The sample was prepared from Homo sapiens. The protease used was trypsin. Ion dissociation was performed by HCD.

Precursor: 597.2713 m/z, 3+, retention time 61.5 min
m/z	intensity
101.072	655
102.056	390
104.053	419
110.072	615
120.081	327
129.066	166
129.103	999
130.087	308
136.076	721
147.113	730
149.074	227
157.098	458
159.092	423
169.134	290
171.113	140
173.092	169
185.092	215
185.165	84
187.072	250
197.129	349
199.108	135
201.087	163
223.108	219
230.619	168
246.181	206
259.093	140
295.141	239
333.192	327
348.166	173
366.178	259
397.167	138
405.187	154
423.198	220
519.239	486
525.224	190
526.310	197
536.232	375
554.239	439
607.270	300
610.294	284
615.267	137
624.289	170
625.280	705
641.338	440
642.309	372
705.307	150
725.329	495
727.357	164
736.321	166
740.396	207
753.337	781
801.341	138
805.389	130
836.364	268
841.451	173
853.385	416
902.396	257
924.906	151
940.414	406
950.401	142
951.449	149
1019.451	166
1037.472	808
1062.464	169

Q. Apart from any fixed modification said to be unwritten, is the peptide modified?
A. Yes, the peptide carries deamidation on N11.

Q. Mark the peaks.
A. 147.113 y1 +K; 333.192 y2 +W; 610.294 y4 +NY; 725.329 y5 +N[+0.9840]; 853.385 y6 +Q; 940.414 y7 +S; 1037.472 y8 +P; 519.239 y8(2+); 366.178 b3 +EVH; 423.198 b4 +G; 554.239 b5 +M; 625.280 b6 +A; 753.337 b7 +Q; 129.103 y1-H2O; 130.087 y1-NH3; 836.364 y6-NH3; 1019.451 y8-H2O; 348.166 b3-H2O; 405.187 b4-H2O; 536.232 b5-H2O; 607.270 b6-H2O; 102.056 a1; 157.098 internal-PS-CO; 185.092 internal-PS; 397.167 internal-HGMA; 101.072 imm(Q); 104.053 imm(M); 110.072 imm(H); 136.076 imm(Y); 159.092 imm(W)

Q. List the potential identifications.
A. EVHGMAQPSQN[+0.9840]NYWK
Certainty: 90%
Other candidates: EVHGMAQPSQNN[+0.9840]YWK (10%)
These differ only in where the modification sits.

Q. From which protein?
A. Stromal cell-derived factor 2 (SDF2, Q99470), residues 175 to 189.

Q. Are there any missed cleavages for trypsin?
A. Missed sites: 0.

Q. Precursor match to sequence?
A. Theoretical m/z 597.2703; mass error +1.7 ppm.